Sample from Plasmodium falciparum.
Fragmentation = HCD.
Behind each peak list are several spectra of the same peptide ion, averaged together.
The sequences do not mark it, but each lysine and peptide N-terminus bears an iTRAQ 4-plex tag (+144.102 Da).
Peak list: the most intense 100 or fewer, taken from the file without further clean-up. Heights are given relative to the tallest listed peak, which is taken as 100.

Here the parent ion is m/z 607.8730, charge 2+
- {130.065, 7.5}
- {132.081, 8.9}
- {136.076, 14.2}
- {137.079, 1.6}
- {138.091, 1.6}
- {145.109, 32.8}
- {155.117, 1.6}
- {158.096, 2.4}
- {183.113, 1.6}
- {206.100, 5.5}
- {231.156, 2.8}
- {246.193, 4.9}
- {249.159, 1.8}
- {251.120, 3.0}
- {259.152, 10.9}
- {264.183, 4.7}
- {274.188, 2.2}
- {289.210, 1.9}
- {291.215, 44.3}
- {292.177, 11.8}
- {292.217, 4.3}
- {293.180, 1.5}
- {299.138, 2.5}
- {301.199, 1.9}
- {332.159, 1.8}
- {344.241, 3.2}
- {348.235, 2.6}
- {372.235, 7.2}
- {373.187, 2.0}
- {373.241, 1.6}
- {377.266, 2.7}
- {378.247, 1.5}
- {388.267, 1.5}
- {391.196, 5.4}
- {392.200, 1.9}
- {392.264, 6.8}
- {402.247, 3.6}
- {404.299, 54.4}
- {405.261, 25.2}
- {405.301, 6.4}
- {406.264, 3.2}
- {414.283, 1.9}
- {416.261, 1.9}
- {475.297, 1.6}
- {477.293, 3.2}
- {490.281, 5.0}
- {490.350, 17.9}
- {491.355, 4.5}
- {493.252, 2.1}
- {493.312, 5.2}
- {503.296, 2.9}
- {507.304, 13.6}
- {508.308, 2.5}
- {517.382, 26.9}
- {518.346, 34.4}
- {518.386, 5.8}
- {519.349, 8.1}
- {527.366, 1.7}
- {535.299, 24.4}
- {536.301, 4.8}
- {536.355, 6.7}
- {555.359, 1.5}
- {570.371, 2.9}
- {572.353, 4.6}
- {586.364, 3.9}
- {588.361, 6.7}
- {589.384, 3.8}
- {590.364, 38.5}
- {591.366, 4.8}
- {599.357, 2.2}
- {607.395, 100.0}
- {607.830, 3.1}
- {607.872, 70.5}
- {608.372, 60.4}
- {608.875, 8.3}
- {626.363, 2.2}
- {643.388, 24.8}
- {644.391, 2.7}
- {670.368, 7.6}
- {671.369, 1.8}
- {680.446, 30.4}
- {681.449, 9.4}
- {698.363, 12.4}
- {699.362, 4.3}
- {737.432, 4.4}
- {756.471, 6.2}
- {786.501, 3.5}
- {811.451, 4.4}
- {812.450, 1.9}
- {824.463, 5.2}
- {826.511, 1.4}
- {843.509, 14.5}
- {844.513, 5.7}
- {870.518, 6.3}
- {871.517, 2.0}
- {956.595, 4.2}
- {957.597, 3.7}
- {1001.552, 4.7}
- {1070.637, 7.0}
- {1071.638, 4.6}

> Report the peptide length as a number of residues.
Peptide length = 7 residues.

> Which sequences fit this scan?
NLYYILK, probability 0.99

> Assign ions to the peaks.
607.872  precursor^2
608.372  precursor^2 iso1
404.299  y2
291.215  y1
145.109  intact tag
680.446  y4
517.382  y3
535.299  b3
843.509  y5
136.076  Imm-Y
507.304  a3
698.363  b4
259.152  b1
681.449  y4 iso1
608.875  precursor^2 iso2
670.368  a4
372.235  b2
405.301  y2 iso1
518.386  y3 iso1
844.513  y5 iso1
536.301  b3 iso1
811.451  b5
699.362  b4 iso1
292.217  y1 iso1
956.595  y6
957.597  y6 iso1
344.241  a2
231.156  a1
508.308  a3 iso1
599.357  precursor-17^2
274.188  y1-17
812.450  b5 iso1
671.369  a4 iso1
373.241  b2 iso1
137.079  Imm-Y iso1

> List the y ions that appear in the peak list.
y1, y2, y3, y4, y5 and y6.

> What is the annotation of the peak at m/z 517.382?
m/z 517.382 is labelled y3, which refers to the last 3 residues (ILK), charge 1+.

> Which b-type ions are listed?
b1, b2, b3, b4 and b5.